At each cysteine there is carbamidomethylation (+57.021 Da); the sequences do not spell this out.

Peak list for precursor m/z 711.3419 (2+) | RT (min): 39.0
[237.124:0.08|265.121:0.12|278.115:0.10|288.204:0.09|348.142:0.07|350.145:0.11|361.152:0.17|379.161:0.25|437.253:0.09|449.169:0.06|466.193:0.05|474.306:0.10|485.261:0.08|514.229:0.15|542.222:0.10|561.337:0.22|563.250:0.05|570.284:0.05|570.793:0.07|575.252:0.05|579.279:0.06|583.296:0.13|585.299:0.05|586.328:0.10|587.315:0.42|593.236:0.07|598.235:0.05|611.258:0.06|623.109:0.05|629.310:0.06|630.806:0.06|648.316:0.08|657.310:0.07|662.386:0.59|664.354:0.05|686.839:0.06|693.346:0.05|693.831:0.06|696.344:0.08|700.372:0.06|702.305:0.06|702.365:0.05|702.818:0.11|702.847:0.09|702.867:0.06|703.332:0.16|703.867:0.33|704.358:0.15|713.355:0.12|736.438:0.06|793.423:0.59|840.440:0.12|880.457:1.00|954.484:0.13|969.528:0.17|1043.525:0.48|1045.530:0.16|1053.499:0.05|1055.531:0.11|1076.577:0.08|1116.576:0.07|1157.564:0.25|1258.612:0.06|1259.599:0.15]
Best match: YTNYSMTSSVIR
Assignment confidence: 99%
Other candidates: -
Modified residues: none; Elemental formula: C61H96N16O21S; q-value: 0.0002; Observed mass: 1420.669 Da
Labelled peaks:
[237.124:0.08 a2|265.121:0.12 b2|278.115:0.10 int. NY|288.204:0.09 y2|348.142:0.07 unknown|350.145:0.11 unknown|361.152:0.17 b3-H2O|379.161:0.25 b3|437.253:0.09 unknown|449.169:0.06 unknown|466.193:0.05 int. TNYS|474.306:0.10 y4|485.261:0.08 unknown|514.229:0.15 a4|542.222:0.10 b4|561.337:0.22 y5|563.250:0.05 unknown|570.284:0.05 y10-H2O^2+|570.793:0.07 unknown|575.252:0.05 unknown|579.279:0.06 y10^2+|583.296:0.13 unknown|585.299:0.05 unknown|586.328:0.10 unknown|587.315:0.42 unknown|593.236:0.07 unknown|598.235:0.05 unknown|611.258:0.06 unknown|623.109:0.05 unknown|629.310:0.06 unknown|630.806:0.06 unknown|648.316:0.08 unknown|657.310:0.07 unknown|662.386:0.59 y6|664.354:0.05 unknown|686.839:0.06 unknown|693.346:0.05 unknown|693.831:0.06 unknown|696.344:0.08 unknown|700.372:0.06 unknown|702.305:0.06 unknown|702.365:0.05 unknown|702.818:0.11 precursor-NH3^2+|702.847:0.09 unknown|702.867:0.06 unknown|703.332:0.16 unknown|703.867:0.33 unknown|704.358:0.15 unknown|713.355:0.12 unknown|736.438:0.06 unknown|793.423:0.59 y7|840.440:0.12 unknown|880.457:1.00 y8|954.484:0.13 unknown|969.528:0.17 unknown|1043.525:0.48 y9|1045.530:0.16 unknown|1053.499:0.05 unknown|1055.531:0.11 unknown|1076.577:0.08 unknown|1116.576:0.07 unknown|1157.564:0.25 y10|1258.612:0.06 y11|1259.599:0.15 unknown]

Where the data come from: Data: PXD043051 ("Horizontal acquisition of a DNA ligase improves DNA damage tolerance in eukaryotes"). The sample was sourced from Adineta vaga. Recorded for this sample: material: whole animal soluble protein extract. Digested with trypsin. Run on timsTOF Pro.